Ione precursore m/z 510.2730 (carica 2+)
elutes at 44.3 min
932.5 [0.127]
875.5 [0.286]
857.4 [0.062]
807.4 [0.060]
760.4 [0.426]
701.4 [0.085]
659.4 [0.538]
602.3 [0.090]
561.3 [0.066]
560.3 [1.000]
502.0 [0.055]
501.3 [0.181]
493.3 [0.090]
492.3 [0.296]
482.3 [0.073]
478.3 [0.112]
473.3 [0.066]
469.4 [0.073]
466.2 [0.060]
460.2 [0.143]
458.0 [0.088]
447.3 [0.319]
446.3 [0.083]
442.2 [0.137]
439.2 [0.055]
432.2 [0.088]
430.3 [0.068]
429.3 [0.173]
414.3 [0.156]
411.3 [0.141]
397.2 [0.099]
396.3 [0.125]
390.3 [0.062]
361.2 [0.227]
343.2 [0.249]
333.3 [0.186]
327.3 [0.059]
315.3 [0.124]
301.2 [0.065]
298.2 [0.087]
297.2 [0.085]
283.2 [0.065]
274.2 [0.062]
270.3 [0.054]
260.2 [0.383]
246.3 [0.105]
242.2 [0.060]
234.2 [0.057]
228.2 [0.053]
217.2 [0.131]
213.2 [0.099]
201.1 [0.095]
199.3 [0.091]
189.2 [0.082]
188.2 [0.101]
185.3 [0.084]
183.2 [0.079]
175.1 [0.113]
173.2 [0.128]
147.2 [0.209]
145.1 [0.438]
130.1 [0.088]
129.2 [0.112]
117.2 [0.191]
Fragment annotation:
- y1, 147.2
- y4, 432.2
- y5, 560.3
- y6, 659.4
- y7, 760.4
- y9, 932.5
- b4, 361.2
- b5, 460.2
- y1-H2O, 129.2
- y4-H2O, 414.3
- b4-H2O, 343.2
- b5-H2O, 442.2
- a2, 175.1
- a4, 333.3
- y2 or b3, 260.2
- prec-H2O²⁺, 501.3
- y5 isotope, 561.3
Match: SDGTVQTALK
Match confidence: medium, 80%
Not ruled out: SGDTVQTALK, very low, 15%
Measured neutral mass: 1018.531 Da

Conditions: This sample is of Salmonella phage SPN3US origin. Conditions of this sample: material: cells; medium: M9CA medium with glucose. Cleavage enzyme: trypsin. Acquired on Orbitrap Fusion Lumos. Expect fragment mass errors of up to 0.5 m/z.